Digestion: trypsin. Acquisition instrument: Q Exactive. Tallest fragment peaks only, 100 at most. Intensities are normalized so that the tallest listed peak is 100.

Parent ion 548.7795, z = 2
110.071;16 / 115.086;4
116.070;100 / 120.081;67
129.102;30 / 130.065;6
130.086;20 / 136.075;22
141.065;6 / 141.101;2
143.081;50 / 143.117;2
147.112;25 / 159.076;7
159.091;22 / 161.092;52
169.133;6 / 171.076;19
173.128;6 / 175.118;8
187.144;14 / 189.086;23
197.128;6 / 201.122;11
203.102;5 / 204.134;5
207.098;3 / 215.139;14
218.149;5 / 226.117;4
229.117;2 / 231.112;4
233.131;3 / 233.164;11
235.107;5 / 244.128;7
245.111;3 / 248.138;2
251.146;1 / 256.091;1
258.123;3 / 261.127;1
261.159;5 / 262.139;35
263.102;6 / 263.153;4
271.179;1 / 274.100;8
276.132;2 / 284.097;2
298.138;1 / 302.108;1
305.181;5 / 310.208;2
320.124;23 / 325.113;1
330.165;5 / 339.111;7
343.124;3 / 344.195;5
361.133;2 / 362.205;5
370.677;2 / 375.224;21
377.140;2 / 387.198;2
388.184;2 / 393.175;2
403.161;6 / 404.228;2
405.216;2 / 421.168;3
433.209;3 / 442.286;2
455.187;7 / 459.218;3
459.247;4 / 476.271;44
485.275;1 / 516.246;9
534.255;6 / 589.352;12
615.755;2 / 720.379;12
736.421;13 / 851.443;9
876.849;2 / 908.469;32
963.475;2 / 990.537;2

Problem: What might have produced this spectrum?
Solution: STGDFITLDK
Estimated probability: 0.99

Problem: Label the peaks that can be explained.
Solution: imm(F) = 120.081, a2 = 161.092, y4 = 476.271, y2 = 262.139, y8 = 908.469, y1-H2O = 129.102, y1 = 147.112, b2 = 189.086, internal-GDF = 320.124, y3 = 375.224, y1-NH3 = 130.086, b2-H2O = 171.076, internal-IT = 215.139, internal-IT-CO = 187.144, y6 = 736.421, y5 = 589.352, internal-LD-CO = 201.122, internal-FI-CO = 233.164, y7 = 851.443, internal-TGD = 274.100, y2-H2O = 244.128, internal-TG = 159.076, internal-DF = 263.102, internal-IT-H2O = 197.128, internal-TG-H2O = 141.065, internal-DF-CO = 235.107, internal-FI = 261.159, internal-FIT-H2O = 344.195, internal-FIT = 362.205, internal-TLD = 330.165, y4-NH3 = 459.247, internal-GDFI = 433.209, internal-TGDF = 421.168, b4-H2O = 343.124, y2-NH3 = 245.111, internal-LD = 229.117, b4 = 361.133, internal-TGD-H2O = 256.091